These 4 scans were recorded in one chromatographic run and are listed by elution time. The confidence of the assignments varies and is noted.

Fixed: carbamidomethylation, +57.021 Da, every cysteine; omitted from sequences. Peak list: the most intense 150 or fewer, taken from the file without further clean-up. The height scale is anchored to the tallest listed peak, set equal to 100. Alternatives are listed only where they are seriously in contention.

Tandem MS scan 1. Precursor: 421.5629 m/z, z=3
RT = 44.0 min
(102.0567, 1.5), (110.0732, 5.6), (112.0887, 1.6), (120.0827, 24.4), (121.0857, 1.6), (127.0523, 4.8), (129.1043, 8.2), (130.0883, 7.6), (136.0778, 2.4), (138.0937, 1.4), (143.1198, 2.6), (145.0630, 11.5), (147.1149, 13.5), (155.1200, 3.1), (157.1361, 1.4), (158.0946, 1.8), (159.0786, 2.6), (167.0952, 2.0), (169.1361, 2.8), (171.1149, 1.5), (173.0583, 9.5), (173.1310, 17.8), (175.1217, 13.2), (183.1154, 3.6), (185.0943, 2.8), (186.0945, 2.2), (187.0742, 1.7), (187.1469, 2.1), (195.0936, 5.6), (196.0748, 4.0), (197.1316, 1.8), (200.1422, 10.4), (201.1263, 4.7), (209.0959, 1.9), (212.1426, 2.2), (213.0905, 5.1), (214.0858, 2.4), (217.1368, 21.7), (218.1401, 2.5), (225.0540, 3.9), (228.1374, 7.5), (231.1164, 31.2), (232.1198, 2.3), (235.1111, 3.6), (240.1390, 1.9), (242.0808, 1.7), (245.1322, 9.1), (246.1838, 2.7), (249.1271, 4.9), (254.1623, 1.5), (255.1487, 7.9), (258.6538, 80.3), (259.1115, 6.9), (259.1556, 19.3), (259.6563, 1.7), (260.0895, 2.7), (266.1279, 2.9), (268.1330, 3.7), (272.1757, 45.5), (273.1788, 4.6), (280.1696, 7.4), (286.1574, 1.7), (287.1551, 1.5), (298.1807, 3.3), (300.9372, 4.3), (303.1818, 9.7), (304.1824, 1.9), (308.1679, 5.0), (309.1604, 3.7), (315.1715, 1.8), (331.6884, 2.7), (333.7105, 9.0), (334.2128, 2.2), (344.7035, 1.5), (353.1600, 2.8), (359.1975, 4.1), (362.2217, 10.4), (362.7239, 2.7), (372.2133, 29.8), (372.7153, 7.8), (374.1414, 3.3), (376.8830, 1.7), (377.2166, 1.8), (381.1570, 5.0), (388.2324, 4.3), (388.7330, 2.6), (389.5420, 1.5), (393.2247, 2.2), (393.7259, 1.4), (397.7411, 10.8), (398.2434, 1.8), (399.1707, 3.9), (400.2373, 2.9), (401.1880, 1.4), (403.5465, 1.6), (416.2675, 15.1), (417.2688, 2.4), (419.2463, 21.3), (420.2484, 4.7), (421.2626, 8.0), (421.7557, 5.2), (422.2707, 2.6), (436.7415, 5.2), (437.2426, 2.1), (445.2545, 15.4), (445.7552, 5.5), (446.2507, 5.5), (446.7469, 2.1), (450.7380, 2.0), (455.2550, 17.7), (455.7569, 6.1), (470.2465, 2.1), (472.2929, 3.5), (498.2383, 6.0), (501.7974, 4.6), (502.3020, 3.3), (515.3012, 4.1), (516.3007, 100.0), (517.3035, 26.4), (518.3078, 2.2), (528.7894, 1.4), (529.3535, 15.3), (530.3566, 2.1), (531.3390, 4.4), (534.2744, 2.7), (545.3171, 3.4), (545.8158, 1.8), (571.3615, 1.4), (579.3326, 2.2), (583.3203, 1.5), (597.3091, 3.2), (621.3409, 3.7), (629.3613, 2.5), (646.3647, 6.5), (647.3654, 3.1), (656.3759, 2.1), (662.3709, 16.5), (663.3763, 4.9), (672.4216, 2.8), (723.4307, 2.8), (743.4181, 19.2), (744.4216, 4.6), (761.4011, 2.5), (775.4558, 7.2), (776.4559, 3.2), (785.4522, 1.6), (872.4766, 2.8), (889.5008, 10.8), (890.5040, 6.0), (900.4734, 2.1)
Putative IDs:
- DGSINLFRPDK via the M+1 peak: very high, 99%
Ion assignments:
147.11,y1 +K
359.20,y3 +PD
515.30,y4 +R
662.37,y5 +F
331.69,y5 2+
775.46,y6 +L
388.23,y6 2+
889.50,y7 +N
445.25,y7 2+
501.80,y8 2+ +I
545.32,y9 2+ +S
173.06,b2 +DG
260.09,b3 +S
129.10,y1-H2O
130.09,y1-NH3
872.48,y7-NH3
436.74,y7-NH3 2+
242.08,b3-H2O
145.06,a2
112.09,immonium R-NH3
120.08,immonium F
121.09,immonium F M+1
388.73,y6 2+ M+1
437.24,y7-NH3 2+ M+1
445.76,y7 2+ M+1
502.30,y8 2+ M+1
516.30,y4 M+1
517.30,y4 M+2
518.31,y4 M+3
545.82,y9 2+ M+1
663.38,y5 M+1
776.46,y6 M+1
890.50,y7 M+1

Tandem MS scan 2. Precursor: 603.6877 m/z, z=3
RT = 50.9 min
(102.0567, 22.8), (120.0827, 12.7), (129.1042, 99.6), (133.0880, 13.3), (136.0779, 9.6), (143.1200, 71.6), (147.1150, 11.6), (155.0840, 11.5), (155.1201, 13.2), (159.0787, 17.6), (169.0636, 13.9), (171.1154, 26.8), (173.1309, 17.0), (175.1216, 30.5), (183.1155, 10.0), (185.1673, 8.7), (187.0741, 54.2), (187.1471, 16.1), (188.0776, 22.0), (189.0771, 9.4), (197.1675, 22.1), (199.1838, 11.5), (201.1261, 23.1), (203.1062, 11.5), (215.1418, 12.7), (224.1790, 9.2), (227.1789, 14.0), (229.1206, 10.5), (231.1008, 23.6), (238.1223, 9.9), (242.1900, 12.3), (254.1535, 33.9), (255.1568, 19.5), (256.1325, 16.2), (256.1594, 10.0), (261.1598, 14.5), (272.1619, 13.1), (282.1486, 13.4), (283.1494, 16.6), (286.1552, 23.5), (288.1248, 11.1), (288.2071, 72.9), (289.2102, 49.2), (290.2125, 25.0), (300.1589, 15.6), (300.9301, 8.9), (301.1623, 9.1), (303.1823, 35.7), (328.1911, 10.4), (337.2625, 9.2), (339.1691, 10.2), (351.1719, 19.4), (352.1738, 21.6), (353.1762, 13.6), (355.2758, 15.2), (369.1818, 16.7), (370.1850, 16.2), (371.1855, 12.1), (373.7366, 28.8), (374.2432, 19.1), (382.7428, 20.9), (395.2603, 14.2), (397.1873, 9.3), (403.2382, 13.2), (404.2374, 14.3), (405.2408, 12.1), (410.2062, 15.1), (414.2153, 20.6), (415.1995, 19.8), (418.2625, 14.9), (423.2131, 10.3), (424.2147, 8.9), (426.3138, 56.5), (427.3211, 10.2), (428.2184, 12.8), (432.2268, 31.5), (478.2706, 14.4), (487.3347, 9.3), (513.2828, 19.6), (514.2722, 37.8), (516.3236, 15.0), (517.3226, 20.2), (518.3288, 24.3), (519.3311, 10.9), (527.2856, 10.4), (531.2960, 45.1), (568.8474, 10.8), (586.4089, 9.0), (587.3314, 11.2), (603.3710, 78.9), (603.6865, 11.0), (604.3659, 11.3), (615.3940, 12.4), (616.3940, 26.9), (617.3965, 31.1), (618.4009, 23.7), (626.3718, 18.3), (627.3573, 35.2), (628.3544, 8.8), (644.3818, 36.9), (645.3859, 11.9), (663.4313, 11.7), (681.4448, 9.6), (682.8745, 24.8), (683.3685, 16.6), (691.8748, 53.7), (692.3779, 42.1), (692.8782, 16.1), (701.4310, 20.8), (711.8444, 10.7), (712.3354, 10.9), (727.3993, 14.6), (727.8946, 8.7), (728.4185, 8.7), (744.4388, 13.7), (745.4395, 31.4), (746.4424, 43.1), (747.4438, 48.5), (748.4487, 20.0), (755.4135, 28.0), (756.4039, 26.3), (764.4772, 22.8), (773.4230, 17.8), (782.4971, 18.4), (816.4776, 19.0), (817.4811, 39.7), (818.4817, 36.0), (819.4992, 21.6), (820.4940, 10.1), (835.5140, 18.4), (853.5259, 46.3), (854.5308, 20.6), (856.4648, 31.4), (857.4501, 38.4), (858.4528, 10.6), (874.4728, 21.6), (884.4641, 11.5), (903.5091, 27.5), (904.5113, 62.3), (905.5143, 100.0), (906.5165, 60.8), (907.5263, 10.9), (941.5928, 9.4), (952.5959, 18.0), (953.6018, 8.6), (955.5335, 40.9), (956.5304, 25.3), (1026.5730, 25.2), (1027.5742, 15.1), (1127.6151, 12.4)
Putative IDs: no confident match

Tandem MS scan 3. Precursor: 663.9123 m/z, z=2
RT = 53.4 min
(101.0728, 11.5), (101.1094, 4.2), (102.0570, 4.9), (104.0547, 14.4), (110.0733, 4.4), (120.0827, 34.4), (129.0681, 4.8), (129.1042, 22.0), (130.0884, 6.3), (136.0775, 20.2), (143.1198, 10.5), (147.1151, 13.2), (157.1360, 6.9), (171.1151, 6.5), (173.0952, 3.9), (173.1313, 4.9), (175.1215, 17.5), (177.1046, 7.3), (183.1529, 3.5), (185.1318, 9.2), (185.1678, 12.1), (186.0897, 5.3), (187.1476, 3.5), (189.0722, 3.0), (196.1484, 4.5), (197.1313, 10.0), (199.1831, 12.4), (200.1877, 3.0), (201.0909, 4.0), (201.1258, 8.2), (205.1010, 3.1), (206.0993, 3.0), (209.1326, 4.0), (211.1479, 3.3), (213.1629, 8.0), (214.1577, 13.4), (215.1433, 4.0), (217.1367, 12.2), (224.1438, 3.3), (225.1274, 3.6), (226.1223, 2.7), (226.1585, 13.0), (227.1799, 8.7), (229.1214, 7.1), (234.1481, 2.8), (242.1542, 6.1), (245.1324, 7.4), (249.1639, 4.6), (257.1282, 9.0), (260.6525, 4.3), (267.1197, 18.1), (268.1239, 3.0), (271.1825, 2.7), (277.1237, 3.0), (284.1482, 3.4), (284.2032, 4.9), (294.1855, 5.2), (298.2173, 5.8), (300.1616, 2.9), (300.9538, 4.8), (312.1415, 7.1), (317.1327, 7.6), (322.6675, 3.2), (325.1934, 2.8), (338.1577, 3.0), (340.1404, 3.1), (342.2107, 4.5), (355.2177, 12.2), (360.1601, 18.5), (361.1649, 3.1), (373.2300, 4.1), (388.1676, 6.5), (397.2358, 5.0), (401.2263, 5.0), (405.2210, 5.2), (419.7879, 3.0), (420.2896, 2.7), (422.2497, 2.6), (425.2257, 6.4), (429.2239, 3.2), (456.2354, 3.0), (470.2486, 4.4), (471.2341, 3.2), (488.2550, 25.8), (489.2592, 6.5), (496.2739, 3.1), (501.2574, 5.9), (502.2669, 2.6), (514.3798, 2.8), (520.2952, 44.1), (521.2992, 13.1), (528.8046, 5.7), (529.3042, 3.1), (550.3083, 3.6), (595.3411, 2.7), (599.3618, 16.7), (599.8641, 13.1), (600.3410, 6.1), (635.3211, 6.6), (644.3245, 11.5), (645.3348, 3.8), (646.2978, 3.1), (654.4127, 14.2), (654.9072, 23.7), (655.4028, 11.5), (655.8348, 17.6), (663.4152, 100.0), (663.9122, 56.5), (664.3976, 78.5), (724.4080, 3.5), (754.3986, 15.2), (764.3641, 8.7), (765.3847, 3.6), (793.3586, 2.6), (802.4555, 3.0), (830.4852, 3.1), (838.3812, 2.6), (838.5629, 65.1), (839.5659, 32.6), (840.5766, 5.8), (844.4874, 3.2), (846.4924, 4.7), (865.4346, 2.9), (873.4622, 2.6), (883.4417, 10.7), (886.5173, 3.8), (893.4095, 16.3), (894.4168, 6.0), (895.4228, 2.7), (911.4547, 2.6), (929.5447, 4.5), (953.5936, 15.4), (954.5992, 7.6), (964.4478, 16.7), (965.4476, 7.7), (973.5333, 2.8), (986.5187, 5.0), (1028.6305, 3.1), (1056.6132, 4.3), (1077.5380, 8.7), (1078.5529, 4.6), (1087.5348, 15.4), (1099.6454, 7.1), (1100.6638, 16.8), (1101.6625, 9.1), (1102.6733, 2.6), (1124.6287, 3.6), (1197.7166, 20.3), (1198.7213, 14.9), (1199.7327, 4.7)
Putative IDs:
- KPFDPQVLLLR via the M+1 peak: very high, 99%
Ion assignments:
175.12,y1 +R
514.38,y4 +LLL
838.56,y7 +PQV
419.79,y7 2+
953.59,y8 +D
1100.66,y9 +F
1197.72,y10 +P
599.36,y10 2+
226.16,b2 +KP
373.23,b3 +F
488.26,b4 +D
271.18,y2-NH3
209.13,b2-NH3
355.22,b3-H2O
470.25,b4-H2O
471.23,b4-NH3
101.11,a1
663.42,parent 2+
325.19,PQV internal
360.16,PFD internal
101.07,immonium Q
120.08,immonium F
361.16,PFD internal M+1
420.29,y7 2+ M+1
489.26,b4 M+1
599.86,y10 2+ M+1
663.91,parent 2+ M+1
839.57,y7 M+1
840.58,y7 M+2
954.60,y8 M+1
1101.66,y9 M+1
1102.67,y9 M+2
1198.72,y10 M+1
1199.73,y10 M+2

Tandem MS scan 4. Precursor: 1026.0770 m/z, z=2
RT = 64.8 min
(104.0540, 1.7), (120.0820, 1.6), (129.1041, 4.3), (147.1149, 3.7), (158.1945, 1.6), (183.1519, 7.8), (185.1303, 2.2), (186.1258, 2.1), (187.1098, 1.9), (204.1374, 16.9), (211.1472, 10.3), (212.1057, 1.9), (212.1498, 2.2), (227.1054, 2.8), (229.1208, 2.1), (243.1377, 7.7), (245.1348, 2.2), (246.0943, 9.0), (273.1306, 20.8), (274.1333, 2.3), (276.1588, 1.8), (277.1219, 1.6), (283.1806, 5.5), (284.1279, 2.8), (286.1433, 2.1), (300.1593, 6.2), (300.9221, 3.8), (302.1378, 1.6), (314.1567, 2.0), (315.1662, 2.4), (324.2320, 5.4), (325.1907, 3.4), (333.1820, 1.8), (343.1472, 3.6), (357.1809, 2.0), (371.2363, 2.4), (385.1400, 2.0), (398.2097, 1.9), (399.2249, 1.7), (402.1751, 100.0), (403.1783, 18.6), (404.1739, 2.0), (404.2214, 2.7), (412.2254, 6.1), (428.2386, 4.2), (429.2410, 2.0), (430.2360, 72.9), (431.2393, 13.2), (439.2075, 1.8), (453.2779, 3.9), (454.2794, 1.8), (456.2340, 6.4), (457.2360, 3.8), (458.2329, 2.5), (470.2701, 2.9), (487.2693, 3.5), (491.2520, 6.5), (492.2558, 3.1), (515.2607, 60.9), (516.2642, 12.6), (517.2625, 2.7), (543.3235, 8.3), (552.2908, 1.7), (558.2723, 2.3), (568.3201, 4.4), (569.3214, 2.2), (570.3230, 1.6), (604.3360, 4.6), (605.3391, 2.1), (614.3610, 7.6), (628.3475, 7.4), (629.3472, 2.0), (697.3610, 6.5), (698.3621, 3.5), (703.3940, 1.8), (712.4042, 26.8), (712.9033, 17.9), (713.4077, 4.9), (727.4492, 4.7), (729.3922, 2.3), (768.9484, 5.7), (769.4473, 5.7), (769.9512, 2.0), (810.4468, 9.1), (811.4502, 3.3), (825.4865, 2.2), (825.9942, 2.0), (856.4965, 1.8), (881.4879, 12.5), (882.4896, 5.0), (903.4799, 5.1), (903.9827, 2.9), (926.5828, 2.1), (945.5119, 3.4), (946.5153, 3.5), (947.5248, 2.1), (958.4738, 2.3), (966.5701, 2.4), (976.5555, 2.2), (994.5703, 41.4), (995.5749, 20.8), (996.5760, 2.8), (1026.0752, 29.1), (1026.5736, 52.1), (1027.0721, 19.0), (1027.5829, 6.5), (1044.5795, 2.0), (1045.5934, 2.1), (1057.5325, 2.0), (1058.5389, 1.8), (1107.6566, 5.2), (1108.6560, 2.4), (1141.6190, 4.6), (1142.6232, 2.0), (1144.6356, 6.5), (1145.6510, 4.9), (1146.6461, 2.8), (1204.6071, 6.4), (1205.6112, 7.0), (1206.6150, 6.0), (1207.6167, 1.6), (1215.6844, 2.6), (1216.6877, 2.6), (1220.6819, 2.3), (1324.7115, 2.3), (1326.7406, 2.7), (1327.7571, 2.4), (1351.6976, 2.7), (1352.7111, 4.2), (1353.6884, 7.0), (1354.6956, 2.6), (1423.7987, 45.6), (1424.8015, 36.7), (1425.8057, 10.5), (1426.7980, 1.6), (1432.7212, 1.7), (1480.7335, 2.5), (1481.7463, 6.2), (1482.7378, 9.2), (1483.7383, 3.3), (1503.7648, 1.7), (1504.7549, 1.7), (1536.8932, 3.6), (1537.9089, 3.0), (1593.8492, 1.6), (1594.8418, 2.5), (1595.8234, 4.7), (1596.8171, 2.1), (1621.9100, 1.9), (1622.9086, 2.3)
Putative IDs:
- (fo)-MIELLPGKDGLEIALPEGK: high, 90%
Ion assignments:
147.11,y1 +K
204.14,y2 +G
333.18,y3 +E
430.24,y4 +P
543.32,y5 +L
614.36,y6 +A
727.45,y7 +I
856.50,y8 +E
1141.62,y11 +DGL
1326.74,y13 +GK
1423.80,y14 +P
712.40,y14 2+
1536.89,y15 +L
768.95,y15 2+
825.49,y16 2+ +L
273.13,b2 +(fo)-MI
402.18,b3 +E
515.26,b4 +L
628.35,b5 +L
1324.71,b12
1621.91,b15 +IAL
129.10,y1-H2O
186.13,y2-H2O
187.11,y2-NH3
412.23,y4-H2O
703.39,y14-H2O 2+
245.13,a2
487.27,a4
1026.08,parent 2+
183.15,LP-CO internal
185.13,IA internal
211.15,LP internal
227.11,PE internal
243.14,IE internal
283.18,PGK internal
284.13,PEG internal
286.14,DGL internal
300.16,GLE internal
324.23,LLP internal
398.21,PGKD internal
453.28,ELLP internal
568.32,PGKDGL internal
104.05,immonium M
212.15,LP internal M+1
274.13,b2 M+1
403.18,b3 M+1
431.24,y4 M+1
454.28,ELLP internal M+1
516.26,b4 M+1
517.26,b4 M+2
569.32,PGKDGL internal M+1
570.32,PGKDGL internal M+2
629.35,b5 M+1
712.90,y14 2+ M+1
713.41,y14 2+ M+2
769.45,y15 2+ M+1
769.95,y15 2+ M+2
825.99,y16 2+ M+1
1026.57,parent 2+ M+1
1027.07,parent 2+ M+2
1027.58,parent 2+ M+3
1142.62,y11 M+1
1424.80,y14 M+1
1425.81,y14 M+2
1426.80,y14 M+3
1537.91,y15 M+1
1622.91,b15 M+1

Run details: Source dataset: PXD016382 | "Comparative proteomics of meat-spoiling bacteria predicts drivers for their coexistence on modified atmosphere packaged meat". Proteolysis was carried out with trypsin. Instrument = Q Exactive HF-X; fragmentation = HCD.